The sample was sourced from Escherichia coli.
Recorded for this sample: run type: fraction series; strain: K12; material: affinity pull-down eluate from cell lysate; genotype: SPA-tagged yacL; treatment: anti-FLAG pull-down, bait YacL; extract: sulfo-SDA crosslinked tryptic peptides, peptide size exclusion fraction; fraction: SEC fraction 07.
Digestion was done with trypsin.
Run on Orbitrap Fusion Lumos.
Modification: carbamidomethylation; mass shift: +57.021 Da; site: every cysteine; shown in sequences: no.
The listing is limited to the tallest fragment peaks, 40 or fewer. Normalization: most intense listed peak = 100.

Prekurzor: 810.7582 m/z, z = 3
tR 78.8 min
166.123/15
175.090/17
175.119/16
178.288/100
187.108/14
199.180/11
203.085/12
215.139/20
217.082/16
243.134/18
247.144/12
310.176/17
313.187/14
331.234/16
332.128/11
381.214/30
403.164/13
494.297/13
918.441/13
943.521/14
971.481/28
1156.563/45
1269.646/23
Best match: LESFNAVSSLILGQSENFIAYK (0.90)
Modified residues: none; Theoretical neutral mass: 2429.2478 Da; Error: +2.0 ppm; Matched intensity: 40%; From protein: Nucleoside permease NupC (nupC, P0AFF2); Residues: 134-155; Taxon: Escherichia coli; Precursor neutral mass: 2429.253 Da
What each peak is:
ion	m/z
y2	310.18
y3	381.21
y4	494.30
y8	971.48
y10	1156.56
y11	1269.65
b2	243.13
a2	215.14